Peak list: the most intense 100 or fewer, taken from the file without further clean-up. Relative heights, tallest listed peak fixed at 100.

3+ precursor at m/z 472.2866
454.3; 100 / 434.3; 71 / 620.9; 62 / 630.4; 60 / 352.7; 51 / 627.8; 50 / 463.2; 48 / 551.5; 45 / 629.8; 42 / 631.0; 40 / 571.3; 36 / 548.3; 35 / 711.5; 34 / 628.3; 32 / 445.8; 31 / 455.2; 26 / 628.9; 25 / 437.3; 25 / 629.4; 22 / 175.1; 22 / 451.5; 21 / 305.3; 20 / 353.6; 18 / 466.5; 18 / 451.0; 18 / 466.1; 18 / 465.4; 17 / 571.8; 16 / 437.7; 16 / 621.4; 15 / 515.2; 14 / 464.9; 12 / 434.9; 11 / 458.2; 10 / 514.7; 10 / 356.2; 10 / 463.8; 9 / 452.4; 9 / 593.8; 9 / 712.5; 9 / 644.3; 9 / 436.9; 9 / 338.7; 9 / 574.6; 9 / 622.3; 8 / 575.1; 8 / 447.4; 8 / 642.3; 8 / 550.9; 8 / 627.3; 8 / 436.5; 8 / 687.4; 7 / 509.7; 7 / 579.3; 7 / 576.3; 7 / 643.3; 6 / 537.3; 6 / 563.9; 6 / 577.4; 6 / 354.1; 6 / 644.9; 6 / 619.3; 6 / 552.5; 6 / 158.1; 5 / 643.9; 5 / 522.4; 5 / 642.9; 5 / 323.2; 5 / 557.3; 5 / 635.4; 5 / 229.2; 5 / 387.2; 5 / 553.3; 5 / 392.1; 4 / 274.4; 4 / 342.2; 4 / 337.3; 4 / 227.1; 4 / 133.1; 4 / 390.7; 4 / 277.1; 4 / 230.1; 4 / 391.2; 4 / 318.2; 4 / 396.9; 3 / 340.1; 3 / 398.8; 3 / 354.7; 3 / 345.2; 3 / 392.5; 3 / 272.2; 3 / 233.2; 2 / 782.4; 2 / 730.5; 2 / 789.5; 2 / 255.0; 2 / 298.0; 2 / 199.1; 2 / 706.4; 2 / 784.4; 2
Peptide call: [TMTpro]-QDRPVQLVR
Confidence: 99%
Modified residues: a TMTpro tag on the N-terminus; Formula: C55[13C]7H108N18[15N]2O17; Theoretical neutral mass: 1413.8377 Da; Matched intensity: 27%; Bonds covered: 6 of 8; Neutral mass: 1413.838 Da
Fragment ions: y7^2 (434.3); b8^2 (620.9); b3^2 (352.7); b7^2 (571.3); b2 (548.3); y6 (711.5); y1 (175.1); precursor-H2O^3 (466.5); b5^2 (451.0); y4 (515.2); b6^2 (514.7); y6^2 (356.2); y6 iso1 (712.5); y3 (387.2)

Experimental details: The biological source of the sample is Streptomyces formicae. Sample details: material: whole-cell biomass; medium: SFM agar; time: 5 days growth. The protease here was trypsin. Acquired on Orbitrap Eclipse with CID. Expect fragment mass errors of up to 0.5 m/z.